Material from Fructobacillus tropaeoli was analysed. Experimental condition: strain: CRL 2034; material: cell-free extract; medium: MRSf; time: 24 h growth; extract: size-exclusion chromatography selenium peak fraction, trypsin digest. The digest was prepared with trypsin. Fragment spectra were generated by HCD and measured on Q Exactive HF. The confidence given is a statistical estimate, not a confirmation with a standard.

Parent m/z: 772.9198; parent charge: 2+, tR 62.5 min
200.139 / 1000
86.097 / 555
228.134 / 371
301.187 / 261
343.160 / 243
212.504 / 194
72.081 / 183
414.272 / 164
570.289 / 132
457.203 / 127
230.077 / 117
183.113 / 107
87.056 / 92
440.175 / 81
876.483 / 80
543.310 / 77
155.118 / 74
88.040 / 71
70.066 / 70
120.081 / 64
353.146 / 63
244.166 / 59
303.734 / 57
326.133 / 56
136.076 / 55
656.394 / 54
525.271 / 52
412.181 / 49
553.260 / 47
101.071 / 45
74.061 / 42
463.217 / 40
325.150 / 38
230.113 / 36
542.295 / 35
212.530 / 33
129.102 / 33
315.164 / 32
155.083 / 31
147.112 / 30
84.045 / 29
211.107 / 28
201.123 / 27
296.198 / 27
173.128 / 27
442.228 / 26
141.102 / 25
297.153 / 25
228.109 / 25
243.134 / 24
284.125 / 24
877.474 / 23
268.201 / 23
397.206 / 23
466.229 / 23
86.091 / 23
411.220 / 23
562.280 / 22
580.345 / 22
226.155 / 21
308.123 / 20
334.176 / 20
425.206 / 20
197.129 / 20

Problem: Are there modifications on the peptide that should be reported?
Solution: No reportable modification.

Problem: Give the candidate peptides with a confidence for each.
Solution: NIDNLVGYIEIGPK
Match probability: 99%

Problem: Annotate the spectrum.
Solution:
| m/z | ion |
|---|---|
| 147.112 | y(1)+ |
| 244.166 | y(2)+ |
| 301.187 | y(3)+ |
| 414.272 | y(4)+ |
| 543.310 | y(5)+ |
| 656.394 | y(6)+ |
| 876.483 | y(8)+ |
| 228.134 | b(2)+ |
| 343.160 | b(3)+ |
| 457.203 | b(4)+ |
| 570.289 | b(5)+ |
| 129.102 | y(1)-H2O+ |
| 226.155 | y(2)-H2O+ |
| 211.107 | b(2)-NH3+ |
| 325.150 | b(3)-H2O+ |
| 326.133 | b(3)-NH3+ |
| 440.175 | b(4)-NH3+ |
| 553.260 | b(5)-NH3+ |
| 87.056 | a(1)+ |
| 200.139 | a(2)+ |
| 315.164 | a(3)+ |
| 542.295 | a(5)+ |
| 155.083 | internal-GP |
| 230.077 | internal-DN |
| 243.134 | internal-IE |
| 334.176 | internal-GYI |
| 397.206 | internal-EIGP |
| 442.228 | internal-DNLV |
| 463.217 | internal-GYIE |
| 70.066 | Imm-P |
| 72.081 | Imm-V |
| 84.045 | Imm-E-H2O |
| 86.097 | Imm-L/I |
| 88.040 | Imm-D |
| 136.076 | Imm-Y |

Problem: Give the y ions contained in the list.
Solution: y1, y2, y3, y4, y5, y6 and y8.

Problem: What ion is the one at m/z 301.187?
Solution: m/z 301.187 is labelled y(3)+, which refers to the last 3 residues (GPK), charge 1+.